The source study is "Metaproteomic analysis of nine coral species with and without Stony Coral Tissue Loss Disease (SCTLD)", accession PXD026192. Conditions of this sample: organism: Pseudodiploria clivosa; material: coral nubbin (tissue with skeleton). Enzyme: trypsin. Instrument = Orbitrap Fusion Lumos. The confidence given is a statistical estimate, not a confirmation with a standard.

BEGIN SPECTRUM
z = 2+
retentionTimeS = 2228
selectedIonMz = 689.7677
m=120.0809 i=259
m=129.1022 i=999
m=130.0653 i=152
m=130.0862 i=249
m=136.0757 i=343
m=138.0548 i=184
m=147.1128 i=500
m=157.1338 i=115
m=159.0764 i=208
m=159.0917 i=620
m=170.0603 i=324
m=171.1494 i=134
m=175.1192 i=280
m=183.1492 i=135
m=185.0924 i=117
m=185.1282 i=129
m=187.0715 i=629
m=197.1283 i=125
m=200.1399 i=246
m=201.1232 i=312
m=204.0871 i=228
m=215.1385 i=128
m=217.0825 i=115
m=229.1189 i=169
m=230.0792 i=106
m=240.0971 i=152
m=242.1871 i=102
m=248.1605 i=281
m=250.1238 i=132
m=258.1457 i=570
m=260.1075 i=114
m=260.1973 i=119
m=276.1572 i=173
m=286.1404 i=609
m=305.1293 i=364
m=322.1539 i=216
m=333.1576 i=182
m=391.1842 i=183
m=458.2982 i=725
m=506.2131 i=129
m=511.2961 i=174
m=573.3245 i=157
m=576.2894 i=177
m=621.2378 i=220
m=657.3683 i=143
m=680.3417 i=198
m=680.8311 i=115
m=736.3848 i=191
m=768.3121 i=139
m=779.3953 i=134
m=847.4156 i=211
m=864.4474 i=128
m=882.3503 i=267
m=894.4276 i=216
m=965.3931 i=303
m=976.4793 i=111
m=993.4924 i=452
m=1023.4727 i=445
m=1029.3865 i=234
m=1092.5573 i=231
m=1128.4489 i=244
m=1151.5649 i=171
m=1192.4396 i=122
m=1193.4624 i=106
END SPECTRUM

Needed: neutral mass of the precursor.
1377.521 Da [(m/z − 1.00728) × 2].

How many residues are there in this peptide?
10 residues long.

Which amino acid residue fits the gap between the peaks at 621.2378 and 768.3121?
Gap 147.0743: phenylalanine (F), residue mass 147.0684.

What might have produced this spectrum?
WYM[Oxidation]NFDDDEK
Posterior probability: 99%

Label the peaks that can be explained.
  147.1128 y1
  276.1572 y2
  391.1842 y3
  506.2131 y4
  621.2378 y5
  768.3121 y6
  882.3503 y7
  1029.3865 y8
  1192.4396 y9
  129.1022 y1-H2O
  130.0862 y1-NH3
  258.1457 y2-H2O
  965.3931 y8-CH4SO
  1128.4489 y9-CH4SO
  322.1539 a2
  120.0809 imm. F
  136.0757 imm. Y
  159.0917 imm. W

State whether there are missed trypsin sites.
None.

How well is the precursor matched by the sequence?
Error +1.8 ppm vs. calculated m/z 689.7664.

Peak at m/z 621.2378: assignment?
The ion y5 gives the peak at m/z 621.2378; it corresponds to the last 5 residues (DDDEK), charge 1+.